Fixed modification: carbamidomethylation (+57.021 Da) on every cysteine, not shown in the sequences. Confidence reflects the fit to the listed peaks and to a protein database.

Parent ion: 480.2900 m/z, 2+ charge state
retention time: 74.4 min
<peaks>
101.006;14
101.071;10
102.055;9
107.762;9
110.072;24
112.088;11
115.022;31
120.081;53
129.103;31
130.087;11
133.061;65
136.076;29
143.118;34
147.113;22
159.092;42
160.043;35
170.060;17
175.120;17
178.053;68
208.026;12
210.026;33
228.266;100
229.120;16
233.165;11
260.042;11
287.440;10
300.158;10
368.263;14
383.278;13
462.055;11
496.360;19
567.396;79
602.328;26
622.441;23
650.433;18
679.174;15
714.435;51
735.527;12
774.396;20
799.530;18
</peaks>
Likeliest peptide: RLLIAM[+15.9949]LN
How sure: 0.98
Modified residues: oxidation on M6
Formula: C42H78N12O11S
Precursor mass error: +2.2 ppm
Bonds covered: 5 of 7
Protein: Annexin (LOC112459048, A0A6J1Q8V2)
Residues: 316-323
Neutral mass: 958.565 Da
Assignments: b5 at 567.396, y1 at 133.061, b6 at 714.435, b4 at 496.360, b6-CH4SO at 650.433, y2-NH3 at 229.120, b3 at 383.278, imm R-NH3 at 112.088

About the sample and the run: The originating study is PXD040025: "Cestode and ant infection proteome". Source organism: Temnothorax nylanderi. Digest: trypsin. The measurements used Q Exactive HF as the mass spectrometer and HCD for fragmentation.